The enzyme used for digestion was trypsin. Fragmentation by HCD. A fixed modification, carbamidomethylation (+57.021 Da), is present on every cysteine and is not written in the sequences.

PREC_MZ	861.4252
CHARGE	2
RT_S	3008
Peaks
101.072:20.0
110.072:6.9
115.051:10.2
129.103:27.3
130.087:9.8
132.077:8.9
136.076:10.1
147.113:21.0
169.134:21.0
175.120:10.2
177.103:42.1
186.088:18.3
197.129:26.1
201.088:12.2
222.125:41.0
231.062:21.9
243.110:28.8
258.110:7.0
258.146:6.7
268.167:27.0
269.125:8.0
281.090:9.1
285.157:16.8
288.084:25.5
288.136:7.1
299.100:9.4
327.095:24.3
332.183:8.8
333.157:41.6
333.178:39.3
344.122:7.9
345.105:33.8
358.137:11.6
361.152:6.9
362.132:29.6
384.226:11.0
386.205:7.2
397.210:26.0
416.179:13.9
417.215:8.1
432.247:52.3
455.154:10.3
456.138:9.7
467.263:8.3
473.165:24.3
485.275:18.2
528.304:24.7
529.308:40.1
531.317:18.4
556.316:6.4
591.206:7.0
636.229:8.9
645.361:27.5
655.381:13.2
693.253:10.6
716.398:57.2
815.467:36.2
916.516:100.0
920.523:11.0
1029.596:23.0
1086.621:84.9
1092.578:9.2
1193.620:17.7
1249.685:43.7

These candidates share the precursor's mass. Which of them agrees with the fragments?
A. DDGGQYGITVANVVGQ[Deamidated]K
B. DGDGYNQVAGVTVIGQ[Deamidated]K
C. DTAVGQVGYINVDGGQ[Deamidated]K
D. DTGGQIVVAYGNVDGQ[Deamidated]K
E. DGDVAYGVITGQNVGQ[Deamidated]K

Option A.

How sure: 99%
Interpreted peaks:
101.072  immonium Q
115.051  internal-GG
129.103  y1-H2O
130.087  y1-NH3
136.076  immonium Y
147.113  y1
186.088  internal-GQ
231.062  b2
243.110  internal-GGQ
258.146  y2-H2O
285.157  internal-VAN
288.084  b3
327.095  b4-H2O
333.178  y3
345.105  b4
358.137  internal-DGGQ
384.226  internal-VANV
386.205  internal-TVAN
432.247  y4
455.154  b5-H2O
456.138  b5-NH3
473.165  b5
531.317  y5
636.229  b6
645.361  y6
693.253  b7
716.398  y7
815.467  y8
916.516  y9
1029.596  y10
1086.621  y11
1249.685  y12